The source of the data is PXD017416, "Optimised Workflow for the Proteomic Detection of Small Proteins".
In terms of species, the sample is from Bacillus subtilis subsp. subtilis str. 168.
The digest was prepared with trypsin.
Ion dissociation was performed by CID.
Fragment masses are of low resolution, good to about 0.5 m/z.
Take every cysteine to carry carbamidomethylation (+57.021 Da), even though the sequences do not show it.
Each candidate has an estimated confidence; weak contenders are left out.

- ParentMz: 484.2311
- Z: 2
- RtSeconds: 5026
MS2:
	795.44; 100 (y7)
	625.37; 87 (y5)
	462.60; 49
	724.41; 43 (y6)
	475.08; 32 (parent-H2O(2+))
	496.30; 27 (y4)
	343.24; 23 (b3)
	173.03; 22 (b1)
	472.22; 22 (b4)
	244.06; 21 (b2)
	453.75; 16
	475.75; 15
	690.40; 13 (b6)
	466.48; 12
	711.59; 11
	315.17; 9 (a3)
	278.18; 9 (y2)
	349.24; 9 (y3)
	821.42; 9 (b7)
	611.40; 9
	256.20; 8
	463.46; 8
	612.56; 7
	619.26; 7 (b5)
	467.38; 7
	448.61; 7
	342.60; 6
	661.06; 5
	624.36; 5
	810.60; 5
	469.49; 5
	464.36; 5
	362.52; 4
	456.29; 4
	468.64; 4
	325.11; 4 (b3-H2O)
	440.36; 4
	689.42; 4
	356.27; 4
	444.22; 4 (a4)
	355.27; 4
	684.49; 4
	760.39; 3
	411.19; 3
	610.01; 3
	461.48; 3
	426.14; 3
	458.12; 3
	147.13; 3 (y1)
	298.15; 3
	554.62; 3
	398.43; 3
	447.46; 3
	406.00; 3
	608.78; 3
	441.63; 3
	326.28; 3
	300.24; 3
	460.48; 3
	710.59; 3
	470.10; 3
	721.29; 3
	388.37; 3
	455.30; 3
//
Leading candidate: (+43.01)-EAVEFAMK
How sure: high, 90%
Modifications: carbamylation on the N-terminus; Chemical formula: C42H66N10O14S; Theoretical neutral mass: 966.4481 Da; Mass error: -0.4 ppm; Bond coverage: 7 of 7; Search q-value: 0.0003; From protein: Aspartyl/glutamyl-tRNA(Asn/Gln) amidotransferase subunit B (gatB, O30509); Protein positions: 54-61; Species: Bacillus subtilis; Order taken from the database: none